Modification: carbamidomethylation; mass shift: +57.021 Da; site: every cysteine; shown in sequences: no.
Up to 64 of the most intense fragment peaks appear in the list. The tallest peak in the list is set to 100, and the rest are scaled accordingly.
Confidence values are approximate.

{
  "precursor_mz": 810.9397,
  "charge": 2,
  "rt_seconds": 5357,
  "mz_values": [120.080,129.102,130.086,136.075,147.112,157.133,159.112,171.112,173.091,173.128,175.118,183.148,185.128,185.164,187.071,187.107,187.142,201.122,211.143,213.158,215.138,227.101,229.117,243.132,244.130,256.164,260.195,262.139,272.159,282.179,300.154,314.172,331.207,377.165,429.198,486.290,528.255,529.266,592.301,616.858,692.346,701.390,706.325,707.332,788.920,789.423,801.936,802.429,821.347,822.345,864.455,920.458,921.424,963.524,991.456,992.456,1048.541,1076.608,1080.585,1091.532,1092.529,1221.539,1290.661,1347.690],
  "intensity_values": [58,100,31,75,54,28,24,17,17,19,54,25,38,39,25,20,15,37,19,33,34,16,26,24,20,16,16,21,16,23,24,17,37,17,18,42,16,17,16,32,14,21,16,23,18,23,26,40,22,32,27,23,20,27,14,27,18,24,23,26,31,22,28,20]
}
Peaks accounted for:
ion	m/z
y1	175.118
y3	331.207
y7	701.390
y8	864.455
y9	963.524
y10	1076.608
y11^2	616.858
b10	1048.541
b12	1290.661
b13	1347.690
prec-H2O^2	801.936
prec-NH3^2	802.429
int. LEG	300.154
int. ALE	314.172
imm(Y)	136.075
First choice: STAERIVYGALEGVR - confident, 99%
Elemental formula: C70H117N21O23
Stretches of unproven order: S1-E4, G9-A10, L11-E12

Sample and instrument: Recorded for this sample: organism: Homo sapiens; material: dental calculus (archaeological). The digestion used trypsin. Spectra from Q Exactive Plus, fragmentation method HCD.